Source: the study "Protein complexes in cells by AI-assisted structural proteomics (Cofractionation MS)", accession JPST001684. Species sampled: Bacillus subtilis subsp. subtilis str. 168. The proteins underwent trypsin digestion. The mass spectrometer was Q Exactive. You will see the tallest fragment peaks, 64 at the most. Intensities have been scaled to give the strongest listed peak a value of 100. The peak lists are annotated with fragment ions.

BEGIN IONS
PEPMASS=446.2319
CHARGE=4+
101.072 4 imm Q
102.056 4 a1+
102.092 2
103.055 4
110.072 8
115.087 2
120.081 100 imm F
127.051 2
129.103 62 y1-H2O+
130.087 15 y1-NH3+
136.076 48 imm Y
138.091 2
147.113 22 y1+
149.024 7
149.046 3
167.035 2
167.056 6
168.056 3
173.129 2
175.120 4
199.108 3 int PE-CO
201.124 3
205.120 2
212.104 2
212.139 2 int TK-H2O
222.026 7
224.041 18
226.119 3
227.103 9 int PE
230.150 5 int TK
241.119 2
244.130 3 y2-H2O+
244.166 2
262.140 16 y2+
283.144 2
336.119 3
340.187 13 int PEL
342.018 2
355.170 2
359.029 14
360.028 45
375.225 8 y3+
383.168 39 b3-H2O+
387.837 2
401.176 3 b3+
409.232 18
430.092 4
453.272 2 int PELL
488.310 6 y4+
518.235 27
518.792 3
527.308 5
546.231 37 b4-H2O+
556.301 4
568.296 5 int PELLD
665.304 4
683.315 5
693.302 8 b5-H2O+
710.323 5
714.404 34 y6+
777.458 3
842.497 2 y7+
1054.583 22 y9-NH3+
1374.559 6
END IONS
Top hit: EDRYFQTKPELLDK
Assignment confidence: almost certain, 99%
Alternative assignments: -
Elemental formula: C80H124N20O26
Bonds covered: 7 of 13
Protein: ATP-dependent zinc metalloprotease FtsH (ftsH, P37476)